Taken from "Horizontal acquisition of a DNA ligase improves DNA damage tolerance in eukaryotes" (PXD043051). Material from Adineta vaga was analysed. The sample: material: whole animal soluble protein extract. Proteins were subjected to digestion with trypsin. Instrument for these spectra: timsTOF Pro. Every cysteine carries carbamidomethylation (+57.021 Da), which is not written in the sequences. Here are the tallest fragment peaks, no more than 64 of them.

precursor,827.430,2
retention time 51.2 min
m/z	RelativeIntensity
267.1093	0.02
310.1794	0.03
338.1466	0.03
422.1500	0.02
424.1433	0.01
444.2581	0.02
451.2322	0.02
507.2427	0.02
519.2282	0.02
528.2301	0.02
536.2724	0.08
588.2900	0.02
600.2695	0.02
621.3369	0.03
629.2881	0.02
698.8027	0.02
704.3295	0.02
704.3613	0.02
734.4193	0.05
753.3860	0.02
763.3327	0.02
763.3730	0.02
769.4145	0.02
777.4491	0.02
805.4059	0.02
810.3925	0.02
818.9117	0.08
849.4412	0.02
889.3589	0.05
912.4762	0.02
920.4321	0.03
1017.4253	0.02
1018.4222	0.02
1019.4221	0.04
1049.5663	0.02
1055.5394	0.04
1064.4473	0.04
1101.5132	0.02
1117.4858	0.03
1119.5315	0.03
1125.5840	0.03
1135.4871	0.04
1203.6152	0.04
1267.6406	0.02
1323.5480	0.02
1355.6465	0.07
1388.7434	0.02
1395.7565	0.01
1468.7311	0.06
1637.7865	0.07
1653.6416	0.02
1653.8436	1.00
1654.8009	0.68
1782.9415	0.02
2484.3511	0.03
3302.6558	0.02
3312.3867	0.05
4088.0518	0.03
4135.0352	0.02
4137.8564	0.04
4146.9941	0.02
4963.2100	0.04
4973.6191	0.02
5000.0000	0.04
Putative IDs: {"HEALGLLDTVENNTK": "90%"}
Molecular formula: C70H116N20O26; Monoisotopic mass: 1652.8370 Da; Matched intensity: 40%; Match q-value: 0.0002; Residues the ladder does not order: H1-E2, G5-L6, E11-K15
Interpreted peaks:
prec	1653.8436
prec-NH3^2	818.9117
b7	734.4193
y11	1203.6152
b3	338.1466
b6	621.3369
y8	920.4321
y7	805.4059
b10	1049.5663
b4	451.2322
y6	704.3613
b2	267.1093
b8	849.4412
Looks chimeric with: DAINDAYDKLPEYK (2+, m/z 827.91): y2 310.1794, y4 536.2724, b7 763.3327, y6 777.4491, y8 1055.5394, b10 1119.5315, y11 1355.6465, y12 1468.7311